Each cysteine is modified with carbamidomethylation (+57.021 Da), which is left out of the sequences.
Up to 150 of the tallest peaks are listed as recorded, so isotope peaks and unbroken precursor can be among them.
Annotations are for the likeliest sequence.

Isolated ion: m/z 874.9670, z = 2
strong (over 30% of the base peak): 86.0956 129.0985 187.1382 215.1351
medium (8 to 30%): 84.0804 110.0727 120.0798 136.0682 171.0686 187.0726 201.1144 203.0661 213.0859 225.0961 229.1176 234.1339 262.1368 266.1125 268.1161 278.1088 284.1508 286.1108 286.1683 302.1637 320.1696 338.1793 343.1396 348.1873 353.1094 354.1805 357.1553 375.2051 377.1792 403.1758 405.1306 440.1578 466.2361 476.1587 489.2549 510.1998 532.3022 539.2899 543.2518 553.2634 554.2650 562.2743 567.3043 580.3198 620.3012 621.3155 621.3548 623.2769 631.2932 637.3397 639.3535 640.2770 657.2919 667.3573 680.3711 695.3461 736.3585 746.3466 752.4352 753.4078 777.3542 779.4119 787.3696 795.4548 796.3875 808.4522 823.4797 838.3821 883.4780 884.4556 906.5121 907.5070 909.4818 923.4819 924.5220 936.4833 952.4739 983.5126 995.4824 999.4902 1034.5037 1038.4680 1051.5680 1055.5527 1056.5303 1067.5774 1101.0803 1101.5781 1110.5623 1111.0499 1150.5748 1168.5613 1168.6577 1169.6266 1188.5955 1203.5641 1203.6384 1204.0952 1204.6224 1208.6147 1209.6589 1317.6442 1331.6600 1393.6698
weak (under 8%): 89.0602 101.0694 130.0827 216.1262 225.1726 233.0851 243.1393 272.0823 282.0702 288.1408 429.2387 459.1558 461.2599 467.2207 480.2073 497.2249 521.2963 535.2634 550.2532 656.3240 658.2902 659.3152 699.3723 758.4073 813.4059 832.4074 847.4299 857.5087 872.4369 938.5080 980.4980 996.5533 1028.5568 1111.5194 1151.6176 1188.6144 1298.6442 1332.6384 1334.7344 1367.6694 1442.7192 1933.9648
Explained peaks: nothing assigned
Best hit: unidentified
Precursor neutral mass: 1747.919 Da

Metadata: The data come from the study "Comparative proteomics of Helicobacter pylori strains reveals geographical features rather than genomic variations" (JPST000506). Conditions of this sample: organism: Helicobacter pylori. Digested with trypsin.